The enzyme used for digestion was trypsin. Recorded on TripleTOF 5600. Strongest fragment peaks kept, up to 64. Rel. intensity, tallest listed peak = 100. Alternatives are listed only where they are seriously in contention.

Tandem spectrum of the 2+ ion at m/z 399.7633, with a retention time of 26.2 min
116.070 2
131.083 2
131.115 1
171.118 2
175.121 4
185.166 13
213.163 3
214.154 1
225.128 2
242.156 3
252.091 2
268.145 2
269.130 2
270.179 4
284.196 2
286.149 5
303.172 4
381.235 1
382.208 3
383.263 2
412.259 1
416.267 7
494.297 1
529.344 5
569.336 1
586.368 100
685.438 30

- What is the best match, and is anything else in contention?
  IVGLLQR
Assignment confidence: 0.99

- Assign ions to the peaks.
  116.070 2 none
131.083 2 none
131.115 1 none
171.118 2 none
175.121 4 y1+
185.166 13 a2+
213.163 3 b2+
214.154 1 none
225.128 2 none
242.156 3 none
252.091 2 none
268.145 2 none
269.130 2 none
270.179 4 b3+
284.196 2 int(GLL)
286.149 5 y2-NH3+
303.172 4 y2+
381.235 1 none
382.208 3 none
383.263 2 b4+
412.259 1 none
416.267 7 y3+
494.297 1 none
529.344 5 y4+
569.336 1 y5-NH3+
586.368 100 y5+
685.438 30 y6+

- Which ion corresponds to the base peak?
  m/z 586.368 = y5+; the last 5 residues (GLLQR), charge 1+.